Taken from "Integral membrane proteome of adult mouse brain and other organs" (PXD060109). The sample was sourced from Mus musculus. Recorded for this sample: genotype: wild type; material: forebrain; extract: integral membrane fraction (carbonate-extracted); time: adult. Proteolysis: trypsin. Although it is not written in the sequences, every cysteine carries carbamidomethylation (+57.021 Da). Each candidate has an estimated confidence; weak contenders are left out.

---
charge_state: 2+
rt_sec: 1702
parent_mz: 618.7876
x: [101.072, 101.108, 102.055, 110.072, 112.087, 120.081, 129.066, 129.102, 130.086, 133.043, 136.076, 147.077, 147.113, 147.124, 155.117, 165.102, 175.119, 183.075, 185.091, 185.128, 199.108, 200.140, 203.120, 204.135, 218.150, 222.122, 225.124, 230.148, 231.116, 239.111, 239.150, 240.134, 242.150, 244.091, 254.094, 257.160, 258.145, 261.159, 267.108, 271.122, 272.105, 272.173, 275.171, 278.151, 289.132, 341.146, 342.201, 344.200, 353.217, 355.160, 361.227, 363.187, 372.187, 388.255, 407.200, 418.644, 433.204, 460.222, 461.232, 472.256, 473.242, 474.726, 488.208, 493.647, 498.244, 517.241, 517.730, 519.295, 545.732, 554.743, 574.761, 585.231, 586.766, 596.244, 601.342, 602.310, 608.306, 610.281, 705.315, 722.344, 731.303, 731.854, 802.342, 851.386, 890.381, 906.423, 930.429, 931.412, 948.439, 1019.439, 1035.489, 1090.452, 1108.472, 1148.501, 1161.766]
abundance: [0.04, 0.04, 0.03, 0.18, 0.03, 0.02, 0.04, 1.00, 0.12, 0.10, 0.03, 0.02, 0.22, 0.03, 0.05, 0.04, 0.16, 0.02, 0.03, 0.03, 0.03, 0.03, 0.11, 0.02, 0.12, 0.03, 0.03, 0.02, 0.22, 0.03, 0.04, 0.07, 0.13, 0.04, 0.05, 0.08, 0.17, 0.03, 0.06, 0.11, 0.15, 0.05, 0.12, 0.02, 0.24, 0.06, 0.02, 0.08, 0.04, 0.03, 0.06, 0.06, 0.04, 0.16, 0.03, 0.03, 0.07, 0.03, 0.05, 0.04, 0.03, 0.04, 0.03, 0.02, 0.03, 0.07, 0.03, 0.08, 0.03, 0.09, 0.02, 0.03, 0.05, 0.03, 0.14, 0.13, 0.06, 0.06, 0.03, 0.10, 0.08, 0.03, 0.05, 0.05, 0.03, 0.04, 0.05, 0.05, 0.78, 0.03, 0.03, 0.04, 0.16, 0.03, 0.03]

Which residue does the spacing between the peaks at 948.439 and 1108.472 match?
A difference of 160.033 is observed; it matches cysteine (C) with carbamidomethylation, residue mass 160.031.

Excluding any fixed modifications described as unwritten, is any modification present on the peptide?
The answer is no.

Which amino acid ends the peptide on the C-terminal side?
K = lysine.

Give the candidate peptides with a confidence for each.
KCPENFNEAK
Posterior probability: 0.99

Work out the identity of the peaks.
147.113 [y(1)]; 218.150 [y(2)]; 461.232 [y(4)]; 608.306 [y(5)]; 722.344 [y(6)]; 851.386 [y(7)]; 948.439 [y(8)]; 474.726 [y(8)++]; 1108.472 [y(9)]; 554.743 [y(9)++]; 289.132 [b(2)]; 890.381 [b(7)]; 1090.452 [b(9)]; 545.732 [b(9)++]; 129.102 [y(1)-H2O]; 130.086 [y(1)-NH3]; 200.140 [y(2)-H2O]; 705.315 [y(6)-NH3]; 930.429 [y(8)-H2O]; 931.412 [y(8)-NH3]; 271.122 [b(2)-H2O]; 272.105 [b(2)-NH3]; 101.108 [a(1)]; 610.281 [precursor-NH3++]; 341.146 [internal PEN]; 731.303 [internal PENFNE]; 102.055 [imm E]; 120.081 [imm F]; 133.043 [imm C(cam)]

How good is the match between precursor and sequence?
The expected m/z is 618.7875, making the error +0.1 ppm.